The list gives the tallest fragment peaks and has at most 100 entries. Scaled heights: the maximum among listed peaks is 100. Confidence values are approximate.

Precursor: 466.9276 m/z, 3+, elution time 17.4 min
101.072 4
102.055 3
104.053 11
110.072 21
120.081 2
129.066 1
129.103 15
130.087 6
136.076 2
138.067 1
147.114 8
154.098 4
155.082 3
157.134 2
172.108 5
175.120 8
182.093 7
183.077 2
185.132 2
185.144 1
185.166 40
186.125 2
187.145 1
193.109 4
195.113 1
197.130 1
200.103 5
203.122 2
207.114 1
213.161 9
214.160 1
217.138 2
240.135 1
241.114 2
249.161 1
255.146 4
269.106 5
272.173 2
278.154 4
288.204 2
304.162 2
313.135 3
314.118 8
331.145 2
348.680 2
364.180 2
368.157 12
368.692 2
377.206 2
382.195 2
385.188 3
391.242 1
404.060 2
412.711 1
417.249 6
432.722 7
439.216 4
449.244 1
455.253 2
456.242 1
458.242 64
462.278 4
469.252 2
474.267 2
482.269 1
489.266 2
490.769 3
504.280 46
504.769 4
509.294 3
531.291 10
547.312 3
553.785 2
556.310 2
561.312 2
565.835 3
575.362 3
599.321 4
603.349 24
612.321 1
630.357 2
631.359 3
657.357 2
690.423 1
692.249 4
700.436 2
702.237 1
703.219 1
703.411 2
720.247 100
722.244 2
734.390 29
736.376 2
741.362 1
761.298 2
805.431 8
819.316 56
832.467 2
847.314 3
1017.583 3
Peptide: HMIGKEQIALMK, very likely, 90%
Modifications: none; Theoretical neutral mass: 1397.7523 Da; Mass error: +6.2 ppm; Bonds covered: 11 of 11; Residues whose order the peaks leave open: none
Ions assigned: 147.114 (y1), 278.154 (y2), 391.242 (y3), 462.278 (y4), 575.362 (y5), 703.411 (y6), 832.467 (y7), 1017.583 (y9), 509.294 (y9^2), 565.835 (y10^2), 631.359 (y11^2), 269.106 (b2), 382.195 (b3), 439.216 (b4), 348.680 (b6^2), 412.711 (b7^2), 469.252 (b8^2), 504.769 (b9^2), 561.312 (b10^2), 129.103 (y1-18), 130.087 (y1-17), 364.180 (b3-18), 241.114 (a2), 101.072 (immonium Q), 102.055 (immonium E), 104.053 (immonium M), 110.072 (immonium H)
Probably co-isolated: QAMVSLER, charge 2, m/z 467.25; its peaks: 175.120 (y1), 200.103 (b2), 304.162 (y2), 331.145 (b3), 417.249 (y3), 504.280 (y4), 603.349 (y5), 734.390 (y6), 805.431 (y7)

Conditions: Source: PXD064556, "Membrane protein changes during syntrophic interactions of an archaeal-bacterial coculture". The study's record names Nitratidesulfovibrio vulgaris str. Hildenborough and Methanococcus maripaludis S2. Conditions of this sample: material: whole cells; medium: CCMA medium, anaerobic, 37 °C; time: stationary phase. Cleavage enzyme: trypsin. Instrument and fragmentation method: Orbitrap Exploris 480, HCD.